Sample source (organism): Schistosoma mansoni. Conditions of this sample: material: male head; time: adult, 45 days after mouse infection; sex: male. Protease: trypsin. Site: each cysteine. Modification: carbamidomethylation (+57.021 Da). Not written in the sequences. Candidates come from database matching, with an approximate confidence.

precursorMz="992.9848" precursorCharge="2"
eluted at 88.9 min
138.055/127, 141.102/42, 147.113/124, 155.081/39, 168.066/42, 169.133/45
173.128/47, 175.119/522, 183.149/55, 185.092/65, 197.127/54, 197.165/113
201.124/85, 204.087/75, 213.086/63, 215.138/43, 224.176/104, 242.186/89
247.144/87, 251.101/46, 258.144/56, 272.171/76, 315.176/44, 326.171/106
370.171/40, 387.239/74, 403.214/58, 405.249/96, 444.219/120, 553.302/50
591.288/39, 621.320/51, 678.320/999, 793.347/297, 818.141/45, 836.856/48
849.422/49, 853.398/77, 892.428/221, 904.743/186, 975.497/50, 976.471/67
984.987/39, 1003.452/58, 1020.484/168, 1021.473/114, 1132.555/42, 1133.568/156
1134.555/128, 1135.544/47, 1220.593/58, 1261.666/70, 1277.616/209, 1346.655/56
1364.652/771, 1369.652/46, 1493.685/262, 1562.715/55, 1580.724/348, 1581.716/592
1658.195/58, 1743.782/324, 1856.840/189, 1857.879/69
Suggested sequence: KLYSESGSLQVDSFGPDR
Probability: 0.99
Elemental formula: C86H133N23O31 | Calculated monoisotopic mass: 1983.9538 Da | Mass error: +0.6 ppm | Matched intensity: 68% | Bond coverage: 13 of 17 | Neutral mass: 1983.955 Da | Stretches of unproven order: K1-L2, Q10-V11, G15-D17
What each peak is:
- 678.320: y6
- 1364.652: y13
- 1581.716: y15 isotope
- 175.119: y1
- 1580.724: y15
- 1743.782: y16
- 793.347: y7
- 1493.685: y14
- 1277.616: y12
- 1020.484: y9
- 1133.568: y10
- 444.219: y4
- 224.176: b2-H2O
- 405.249: b3
- 242.186: b2
- 201.124: internal SL
- 387.239: b3-H2O
- 185.092: internal PD-CO
- 213.086: internal PD
- 1220.593: y11
- 1003.452: y9-NH3
- 258.144: internal GSL
- 1562.715: y15-H2O
- 621.320: b5
- 173.128: internal SL-CO
- 251.101: internal YS
- 370.171: y3-NH3
- 591.288: y5
- 155.081: internal GP